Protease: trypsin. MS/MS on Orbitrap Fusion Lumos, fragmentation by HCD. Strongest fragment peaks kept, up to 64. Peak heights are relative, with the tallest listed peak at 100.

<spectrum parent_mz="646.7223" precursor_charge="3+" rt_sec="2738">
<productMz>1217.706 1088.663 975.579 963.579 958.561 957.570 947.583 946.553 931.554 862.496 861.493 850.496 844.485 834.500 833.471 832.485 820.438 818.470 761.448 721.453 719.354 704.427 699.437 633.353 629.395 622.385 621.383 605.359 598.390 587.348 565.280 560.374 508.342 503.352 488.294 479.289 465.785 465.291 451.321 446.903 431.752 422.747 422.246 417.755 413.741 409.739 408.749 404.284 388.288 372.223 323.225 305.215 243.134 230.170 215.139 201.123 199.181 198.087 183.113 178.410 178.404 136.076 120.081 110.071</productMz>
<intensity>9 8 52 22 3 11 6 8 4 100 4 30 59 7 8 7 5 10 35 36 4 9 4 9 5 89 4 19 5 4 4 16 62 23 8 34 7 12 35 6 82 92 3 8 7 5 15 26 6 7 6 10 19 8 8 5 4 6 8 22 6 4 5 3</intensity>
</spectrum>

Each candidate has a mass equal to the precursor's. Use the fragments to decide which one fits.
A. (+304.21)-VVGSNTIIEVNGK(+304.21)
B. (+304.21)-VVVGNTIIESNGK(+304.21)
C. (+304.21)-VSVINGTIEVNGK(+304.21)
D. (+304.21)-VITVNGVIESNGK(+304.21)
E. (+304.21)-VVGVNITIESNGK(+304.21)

Option A. How many b and y ions does each candidate match? 14 for A, 5 for B, 10 for C, 4 for D and 6 for E.

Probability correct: 99%
Marked peaks:
451.321: y1
508.342: y2
622.385: y3
721.453: y4
850.496: y5
963.579: y6
404.284: b1
503.352: b2
560.374: b3
761.448: b5
862.496: b6
975.579: b7
1088.663: b8
1217.706: b9
605.359: y3-NH3
704.427: y4-NH3
832.485: y5-H2O
833.471: y5-NH3
946.553: y6-NH3
629.395: b4-H2O
844.485: b6-H2O
957.570: b7-H2O
958.561: b7-NH3
834.500: a6
947.583: a7
215.139: internal TI
243.134: internal IE
305.215: cleaved tag